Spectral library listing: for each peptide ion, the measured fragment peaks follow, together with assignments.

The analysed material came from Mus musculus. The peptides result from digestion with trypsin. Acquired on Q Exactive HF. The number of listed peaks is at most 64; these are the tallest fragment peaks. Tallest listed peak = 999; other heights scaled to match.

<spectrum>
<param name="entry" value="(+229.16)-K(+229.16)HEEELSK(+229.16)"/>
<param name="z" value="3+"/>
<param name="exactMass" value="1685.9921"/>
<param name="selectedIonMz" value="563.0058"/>
<mzs>230.170 376.276 317.202 430.286 173.150 402.292 970.552 447.313 289.207 186.153 176.160 968.539 967.541 679.362 448.297 175.119 545.313 463.308 551.302 188.160 331.218 795.454 248.181 156.123 766.943 303.223 212.587 575.371 313.243 287.191 896.503 556.312 212.595 388.239 412.276 348.749 394.257 491.789 155.126 444.289 247.197 523.307 136.076 433.297 558.344 158.093 427.268 773.434 834.473 587.427 768.407 458.280 424.765 576.391 280.220 221.160 526.856 408.207 362.747 258.108 413.270 750.395 542.312 766.441</mzs>
<intensities>999 545 383 186 153 127 117 102 98 90 89 75 73 70 66 64 59 55 53 53 52 52 47 46 45 41 40 38 37 36 36 36 36 35 35 35 33 31 29 28 27 27 27 26 26 26 25 25 25 25 24 24 24 23 23 23 22 22 21 21 21 21 21 21</intensities>
<ion>"whole tag" "y1" "" "" "" "" "" "" "" "" "" "" "" "" "" "" "" "y2" "" "" "" "" "" "" "" "" "" "" "" "" "" "b5^2" "" "" "" "" "" "b4^2" "" "" "" "" "" "" "" "" "b3^2" "" "y5" "b1" "" "" "" "y3" "" "" "" "" "b2^2" "" "" "" "" ""</ion>
</spectrum>
How sure: high

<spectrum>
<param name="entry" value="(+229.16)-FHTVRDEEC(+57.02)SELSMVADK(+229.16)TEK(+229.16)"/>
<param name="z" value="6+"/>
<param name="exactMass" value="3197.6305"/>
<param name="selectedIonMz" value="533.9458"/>
<mzs>575.348 230.170 810.370 376.276 482.316 622.317 796.373 624.882 539.829 736.843 656.828 702.333 901.422 745.849 606.366 731.851 377.239 688.335 505.318 493.274 557.795 801.365 461.228 992.565 608.320 136.076 544.329 514.297 211.535 866.912 991.562 455.224 349.244 133.043 574.846 188.160 199.071 225.123 248.181 217.082 243.655 143.082 543.798 481.814 173.150 806.502 473.292 690.402 176.160 910.929 120.081 201.124 691.338 809.506 566.342 613.312 549.282 920.524 183.113 787.368 1091.633 409.210 805.499 229.167</mzs>
<intensities>999 983 687 506 472 371 355 312 300 268 251 231 228 228 220 191 190 179 169 167 159 148 148 130 126 118 108 87 85 80 79 79 78 77 75 72 72 71 69 68 66 66 64 58 57 57 55 55 54 52 52 51 51 50 50 49 49 48 48 48 48 48 47 47</intensities>
<ion>"y6^2" "whole tag" "b11^2" "y1" "y4^2" "b8^2" "" "y7^2" "y5^2" "b10-H2O^2" "" "b9^2" "b13-H2O^2" "b10^2" "y3" "" "b1" "" "y2" "b6^2" "b7^2" "b11-H2O^2" "" "" "" "" "ADK(+229.16) internal" "b2" "" "b12^2" "" "" "a1" "C(cam) immonium" "" "" "SE-H2O internal" "" "" "SE internal" "" "" "" "" "" "" "DK(+229.16) internal" "y8^2" "" "" "F immonium" "TV internal" "" "" "y6-H2O^2" "b8-H2O^2" "b7-NH3^2" "" "TV-H2O internal" "" "" "" "" ""</ion>
</spectrum>
How sure: high

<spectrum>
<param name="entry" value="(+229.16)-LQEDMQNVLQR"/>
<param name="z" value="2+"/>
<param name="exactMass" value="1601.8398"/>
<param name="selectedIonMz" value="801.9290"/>
<mzs>230.170 715.383 888.472 175.119 248.181 343.254 1088.524 376.276 315.259 212.478 846.423 471.313 974.482 1445.725 188.160 286.151 186.153 1260.603 173.150 1447.724 242.150 477.323 1430.709 158.093 600.356 443.318 358.195 229.167 1003.499 243.109 373.135 176.160 1187.595 136.076 515.331 226.119 1060.532 258.109 260.106 416.262 612.347 120.081 175.157 1444.719 629.376 356.109 169.097 303.178 382.208 572.361 268.140 374.149 399.235 529.318 304.028 213.087 946.486 487.308 226.082 1132.543 411.151 159.092 186.124 298.689</mzs>
<intensities>999 403 277 263 209 208 160 158 127 125 120 109 107 100 81 69 63 63 59 58 58 55 46 46 44 43 42 41 41 41 39 39 39 39 38 38 37 36 36 35 35 34 33 33 33 33 33 33 32 32 32 32 31 29 21 20 20 20 19 19 19 18 18 18</intensities>
<ion>"whole tag" "b4" "y7" "y1" "" "b1" "b7" "" "a1" "" "b5" "b2" "b6" "" "" "y2-NH3" "" "y10" "" "" "LQ internal" "" "" "y1-NH3" "b3" "a2" "" "" "y8" "QN internal" "QED internal" "" "b8" "" "y4" "" "a7" "QE internal" "MQ internal" "y3" "y5-NH3" "" "" "" "y5" "" "" "y2" "" "a3" "" "MQN internal" "y3-NH3" "" "" "" "a6" "" "" "y9" "" "" "" ""</ion>
</spectrum>
How sure: high

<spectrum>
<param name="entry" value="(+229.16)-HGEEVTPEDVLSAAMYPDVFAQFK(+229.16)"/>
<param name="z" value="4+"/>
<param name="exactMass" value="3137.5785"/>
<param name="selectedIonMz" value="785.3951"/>
<mzs>230.170 376.276 342.130 120.081 523.345 882.453 213.087 682.336 612.291 136.076 781.405 651.403 864.442 722.441 707.437 312.156 471.332 720.433 506.850 573.363 227.103 1223.574 248.181 230.114 869.511 185.092 661.826 553.295 473.328 391.206 173.150 678.925 199.108 252.134 441.730 643.407 563.392 896.487 443.176 752.878 634.376 797.418 413.203 341.672 435.813 367.229 158.136 432.725 159.077 442.322 176.160 379.270 827.482 593.327 254.150 797.482 1180.658 231.113 661.134 753.411 709.406 441.197 284.161 376.150</mzs>
<intensities>999 760 648 558 540 485 428 377 377 357 268 228 223 219 202 184 164 160 157 146 144 144 136 133 128 128 126 122 122 119 114 106 105 104 103 102 102 101 98 96 89 87 87 84 82 81 79 74 72 71 71 71 70 70 69 68 66 65 65 64 61 61 60 59</intensities>
<ion>"whole tag" "y1" "PED internal" "F immonium" "y2" "b6" "PD internal" "b4" "b9^2" "Y immonium" "b5" "y3" "b6-H2O" "y4" "" "PDV internal" "" "" "" "" "PE internal" "b9" "" "SAA internal" "y5" "PD-CO internal" "b10^2" "b3" "" "b5^2" "" "" "TP internal" "" "b6^2" "" "" "" "TPED internal" "b12-H2O^2" "y3-NH3" "" "" "b4^2" "" "b1" "" "b6-H2O^2" "SA internal" "" "" "" "" "" "" "" "y8" "" "" "a5" "" "PEDV internal" "" "YPD internal"</ion>
</spectrum>
How sure: fairly high

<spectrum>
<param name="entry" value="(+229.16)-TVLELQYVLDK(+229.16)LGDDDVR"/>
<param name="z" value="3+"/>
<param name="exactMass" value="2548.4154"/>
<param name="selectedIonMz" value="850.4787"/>
<mzs>274.187 230.170 672.413 155.070 175.119 331.218 430.286 136.076 543.370 785.497 913.557 257.161 873.452 303.223 504.241 213.112 158.092 248.180 173.150 573.819 386.260 389.214 173.081 644.418 141.055 402.291 1076.619 142.098 676.291 188.160 120.081 186.153 1146.630 376.275 125.060 287.192 313.243 802.522 215.139 185.165 176.160 243.134 197.128 226.119 758.425 1102.564 199.097 988.479 412.275 515.375 1403.792 710.530 155.126 239.150 225.123 1101.561 986.535 1175.685 343.255 175.157 2047.083 885.558 992.515 173.129</mzs>
<intensities>999 560 412 234 231 199 186 143 132 128 112 99 94 91 83 66 65 65 61 58 57 55 55 53 52 51 51 49 48 46 45 43 43 42 41 40 38 25 25 25 24 24 20 20 20 19 19 19 19 18 18 17 17 17 16 16 16 16 16 15 15 15 15 15</intensities>
<ion>"y2" "whole tag" "b4" "" "y1" "b1" "b2" "Y immonium" "b3" "b5" "b6" "y2-NH3" "" "a1" "y4" "" "y1-NH3" "" "" "y8^2" "" "y3" "" "a4" "" "a2" "b7" "" "y6" "" "" "" "y8" "" "" "" "" "" "LE-CO internal" "" "" "LE internal" "" "" "" "" "" "" "b2-H2O" "a3" "b10" "" "" "" "LE-H2O internal" "" "" "b8" "" "" "" "a6" "" ""</ion>
</spectrum>
How sure: high

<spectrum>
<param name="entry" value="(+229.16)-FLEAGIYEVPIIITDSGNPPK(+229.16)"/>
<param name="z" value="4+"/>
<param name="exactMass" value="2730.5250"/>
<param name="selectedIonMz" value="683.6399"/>
<mzs>747.424 473.329 136.076 376.276 570.382 860.509 211.144 183.149 230.170 359.028 324.228 285.694 619.366 293.113 377.239 690.402 1152.610 832.513 1023.571 120.081 490.323 237.168 355.070 225.043 248.181 709.214 199.181 591.371 709.180 239.095 299.061 285.010 552.371 374.216 741.444 345.705 173.150 828.475 325.689 155.070 811.574 201.124</mzs>
<intensities>999 894 766 749 693 646 626 402 400 359 297 272 235 186 170 168 149 131 128 116 102 91 90 88 84 53 50 44 42 40 38 38 37 34 31 30 29 29 28 27 26 26</intensities>
<ion>"b5" "y2" "Y immonium" "y1" "y3" "b6" "PI internal" "PI-CO internal" "whole tag" "" "PII internal" "y3^2" "b3" "YE internal" "b1" "b4" "b8" "a6" "b7" "F immonium" "b2" "y2^2" "" "" "" "" "" "a3" "" "" "" "" "y3-H2O" "" "y5" "" "" "y6" "" "" "" ""</ion>
</spectrum>
How sure: high